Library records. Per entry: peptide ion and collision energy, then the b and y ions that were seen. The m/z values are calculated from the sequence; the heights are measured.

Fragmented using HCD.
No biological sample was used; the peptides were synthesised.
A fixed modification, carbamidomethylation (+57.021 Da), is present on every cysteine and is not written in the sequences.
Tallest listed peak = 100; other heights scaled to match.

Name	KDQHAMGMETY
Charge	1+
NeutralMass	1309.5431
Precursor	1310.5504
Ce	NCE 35
                 m/e    RelativeIntensity                  ion
             182.081                    2                 y(1)
             244.129                    7                 b(2)
             372.188                   11                 b(3)
             509.247                   89                 b(4)
             580.284                  100                 b(5)
             711.324                   73                 b(6)
             731.274                    5                 y(6)
             768.346                   33                 b(7)
             802.311                    5                 y(7)
             899.386                   46                 b(8)
             939.370                   30                 y(8)
            1028.429                   42                 b(9)
            1067.428                    8                 y(9)
            1129.476                   17                b(10)
            1182.455                    7                y(10)

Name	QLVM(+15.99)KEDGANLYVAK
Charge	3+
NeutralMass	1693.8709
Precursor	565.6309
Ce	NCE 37
                 m/e    RelativeIntensity                  ion
             147.113                   54                 y(1)
             218.150                  100                 y(2)
             242.150                   11                 b(2)
             317.218                   49                 y(3)
             341.218                    3                 b(3)
             480.282                   55                 y(4)
             488.254                    3                 b(4)
             551.763                    2            b(10)(2+)
             593.366                   27                 y(5)
             604.320                   12            y(11)(2+)
             608.306                    2            b(11)(2+)
             677.837                    9            y(12)(2+)
             707.409                   29                 y(6)
             727.371                    6            y(13)(2+)
             778.446                    8                 y(7)
             835.467                   21                 y(8)
             950.494                   19                 y(9)
            1079.537                   15                y(10)
            1102.520                    1                b(10)
            1207.632                    9                y(11)

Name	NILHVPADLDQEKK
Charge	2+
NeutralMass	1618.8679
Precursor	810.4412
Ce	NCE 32
                 m/e    RelativeIntensity                  ion
             147.113                    3                 y(1)
             228.134                   17                 b(2)
             275.208                    6                 y(2)
             341.218                    7                 b(3)
             478.277                   42                 b(4)
             532.309                    7                 y(4)
             577.346                   37                 b(5)
             640.336                    7            y(11)(2+)
             647.336                    2                 y(5)
             696.878                    6            y(12)(2+)
             760.420                    8                 y(6)
             860.462                    3                 b(8)
             875.447                    3                 y(7)
            1043.537                  100                 y(9)
            1088.573                    3                b(10)
            1142.605                   20                y(10)
            1279.664                   11                y(11)
            1345.675                    3                b(12)
            1392.748                    3                y(12)

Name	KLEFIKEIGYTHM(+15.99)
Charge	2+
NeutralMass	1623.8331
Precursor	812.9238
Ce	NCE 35
                 m/e    RelativeIntensity                  ion
             166.053                   53                 y(1)
             242.186                   40                 b(2)
             303.112                  100                 y(2)
             371.229                   44                 b(3)
             404.160                   35                 y(3)
             518.297                   37                 b(4)
             567.223                    9                 y(4)
             624.245                   40                 y(5)
             631.381                   39                 b(5)
             730.401                   14            b(12)(2+)
             737.329                   21                 y(6)
             759.476                   11                 b(6)
             866.371                   14                 y(7)
             888.519                   12                 b(7)
             994.466                   33                 y(8)
            1001.603                   14                 b(8)
            1058.625                   11                 b(9)
            1107.550                   11                 y(9)
            1221.688                   12                b(10)
            1254.619                    7                y(10)
            1322.735                    9                b(11)

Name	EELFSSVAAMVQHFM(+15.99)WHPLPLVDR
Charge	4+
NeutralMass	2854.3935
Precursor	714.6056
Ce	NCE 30
                 m/e    RelativeIntensity                  ion
             175.119                   25                 y(1)
             259.092                   67                 b(2)
             290.146                    2                 y(2)
             300.179                    5             y(5)(2+)
             372.177                   16                 b(3)
             389.214                    3                 y(3)
             405.248                    5             y(7)(2+)
             473.777                    6             y(8)(2+)
             519.245                    1                 b(4)
             566.817                    1             y(9)(2+)
             597.643                    4            y(14)(3+)
             599.351                   46                 y(5)
             640.334                    8            y(10)(2+)
             641.324                   16            y(15)(3+)
             665.003                   21            y(16)(3+)
             688.682                   50            y(17)(3+)
             712.435                    5                 y(6)
             713.869                   16            y(11)(2+)
             715.343                    6            b(13)(2+)
             721.705                   26            y(18)(3+)
             750.715                   40            y(19)(3+)
             779.726                   80            y(20)(3+)
             782.398                   36            y(12)(2+)
             785.375                    2            b(20)(3+)
             809.488                  100                 y(7)
             823.069                    5            b(21)(3+)
             828.749                   26            y(21)(3+)
             846.427                   23            y(13)(2+)
             895.962                   36            y(14)(2+)
             946.547                   12                 y(8)
             961.482                   38            y(15)(2+)
             997.000                   48            y(16)(2+)
            1032.519                   56            y(17)(2+)
            1082.053                   12            y(18)(2+)
            1125.569                    7            y(19)(2+)
            1132.626                    5                 y(9)
            1169.085                    8            y(20)(2+)
            1279.662                    3                y(10)
            1426.730                    1                y(11)

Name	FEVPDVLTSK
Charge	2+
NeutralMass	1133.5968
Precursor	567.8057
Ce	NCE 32
                 m/e    RelativeIntensity                  ion
             147.113                    6                 y(1)
             234.145                    2                 y(2)
             277.118                  100                 b(2)
             335.193                    9                 y(3)
             376.187                    5                 b(3)
             380.216                   17             y(7)(2+)
             429.750                    3             y(8)(2+)
             448.277                    6                 y(4)
             547.345                   10                 y(5)
             662.372                    6                 y(6)
             759.425                   78                 y(7)
             858.493                   23                 y(8)
             987.536                    4                 y(9)

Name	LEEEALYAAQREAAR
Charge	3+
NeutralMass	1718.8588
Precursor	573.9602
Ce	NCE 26
                 m/e    RelativeIntensity                  ion
             175.119                    1                 y(1)
             243.134                   23                 b(2)
             372.177                    3                 b(3)
             401.220                    2             y(7)(2+)
             436.738                    5             y(8)(2+)
             501.219                    1                 b(4)
             518.270                   18             y(9)(2+)
             572.256                    1                 b(5)
             574.812                   19            y(10)(2+)
             610.331                   22            y(11)(2+)
             674.852                   24            y(12)(2+)
             739.373                  100            y(13)(2+)
             803.895                   26            y(14)(2+)

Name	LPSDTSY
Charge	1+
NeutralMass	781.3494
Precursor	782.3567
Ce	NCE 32
                 m/e    RelativeIntensity                  ion
             182.081                    5                 y(1)
             211.144                   41                 b(2)
             269.113                   24                 y(2)
             298.176                   26                 b(3)
             370.161                    7                 y(3)
             413.203                   58                 b(4)
             514.251                   29                 b(5)
             572.220                    5                 y(5)
             601.283                   16                 b(6)
             669.273                  100                 y(6)